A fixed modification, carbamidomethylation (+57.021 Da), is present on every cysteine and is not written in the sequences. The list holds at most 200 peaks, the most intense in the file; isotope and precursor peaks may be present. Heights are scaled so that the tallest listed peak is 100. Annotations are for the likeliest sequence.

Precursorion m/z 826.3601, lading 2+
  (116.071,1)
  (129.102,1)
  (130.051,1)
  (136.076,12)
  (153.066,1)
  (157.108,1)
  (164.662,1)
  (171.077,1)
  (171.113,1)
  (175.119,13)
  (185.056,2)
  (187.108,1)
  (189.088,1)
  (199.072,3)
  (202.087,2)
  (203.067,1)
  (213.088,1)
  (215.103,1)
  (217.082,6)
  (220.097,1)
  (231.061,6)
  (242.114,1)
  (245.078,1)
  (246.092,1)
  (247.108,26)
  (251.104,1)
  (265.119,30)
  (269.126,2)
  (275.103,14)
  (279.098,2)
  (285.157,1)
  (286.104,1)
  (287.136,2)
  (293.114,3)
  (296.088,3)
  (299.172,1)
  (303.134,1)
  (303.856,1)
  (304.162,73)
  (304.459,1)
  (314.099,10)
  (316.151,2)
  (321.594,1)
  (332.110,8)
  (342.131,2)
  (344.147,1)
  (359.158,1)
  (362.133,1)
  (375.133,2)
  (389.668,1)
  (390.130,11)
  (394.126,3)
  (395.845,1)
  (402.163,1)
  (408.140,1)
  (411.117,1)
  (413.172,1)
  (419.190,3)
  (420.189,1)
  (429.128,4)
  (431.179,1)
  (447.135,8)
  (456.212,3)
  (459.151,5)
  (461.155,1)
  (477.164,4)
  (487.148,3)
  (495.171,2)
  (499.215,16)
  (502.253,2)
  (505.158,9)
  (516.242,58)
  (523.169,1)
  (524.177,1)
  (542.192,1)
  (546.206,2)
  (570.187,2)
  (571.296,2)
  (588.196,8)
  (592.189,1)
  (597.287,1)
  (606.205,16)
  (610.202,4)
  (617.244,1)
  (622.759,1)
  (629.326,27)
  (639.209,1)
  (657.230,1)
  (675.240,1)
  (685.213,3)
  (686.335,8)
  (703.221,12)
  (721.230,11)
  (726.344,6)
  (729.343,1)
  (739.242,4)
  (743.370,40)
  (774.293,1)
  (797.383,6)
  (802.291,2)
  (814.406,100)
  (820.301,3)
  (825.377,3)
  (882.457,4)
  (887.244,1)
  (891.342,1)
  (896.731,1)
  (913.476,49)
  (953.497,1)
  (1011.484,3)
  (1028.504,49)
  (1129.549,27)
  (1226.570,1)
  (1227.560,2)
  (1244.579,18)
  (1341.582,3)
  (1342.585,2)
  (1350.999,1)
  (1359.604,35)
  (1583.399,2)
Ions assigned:
m/z 136.076: imm. Y
m/z 157.108: y1-H2O
m/z 171.113: int(VA)
m/z 175.119: y1
m/z 187.108: int(DV-CO)
m/z 189.088: int(DT-CO)
m/z 199.072: int(DT-H2O)
m/z 203.067: int(DD-CO)
m/z 213.088: int(PD)
m/z 215.103: int(DV)
m/z 217.082: int(DT)
m/z 231.061: int(DD)
m/z 245.078: int(DE)
m/z 251.104: int(YD-CO)
m/z 265.119: a2
m/z 275.103: b2-H2O
m/z 279.098: int(YD)
m/z 285.157: int(VAN)
m/z 287.136: y2-NH3
m/z 293.114: b2
m/z 299.172: int(ANL)
m/z 304.162: y2
m/z 314.099: int(DDT-H2O)
m/z 316.151: int(TDV)
m/z 332.110: int(DDT)
m/z 342.131: int(PDE)
m/z 390.130: b3-H2O
m/z 394.126: int(YDD)
m/z 402.163: y3-NH3
m/z 408.140: b3
m/z 419.190: y3
m/z 420.189: y3+i
m/z 431.179: int(DTDV)
m/z 447.135: int(DDTD)
m/z 495.171: a4
m/z 499.215: y4-NH3
m/z 505.158: b4-H2O
m/z 516.242: y4
m/z 523.169: b4
m/z 606.205: b5-H2O
m/z 629.326: y5
m/z 721.230: b6-H2O
m/z 726.344: y6-NH3
m/z 739.242: b6
m/z 743.370: y6
m/z 797.383: y7-NH3
m/z 814.406: y7
m/z 820.301: b7-H2O
m/z 891.342: b8-H2O
m/z 913.476: y8
m/z 1011.484: y9-NH3
m/z 1028.504: y9
m/z 1129.549: y10
m/z 1226.570: y11-H2O
m/z 1227.560: y11-NH3
m/z 1244.579: y11
m/z 1359.604: y12
Potential peptides: {"EYDDTDVANLPDER": "99%"}
Modifications: none | Elemental formula: C68H102N18O30 | Backbone bonds with an ion: 12 of 13 | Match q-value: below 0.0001 | Precursor neutral mass: 1650.706 Da
Likely co-fragmented peptide: KISQPEVVETVQSTAPVPSPEEK [z=3] - y4 502.253, y6 686.335, y8 882.457, y9 953.497

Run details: Sample details: organism: Treponema phagedenis; material: cell pellet. Digestion protease: trypsin. Measured on Q Exactive.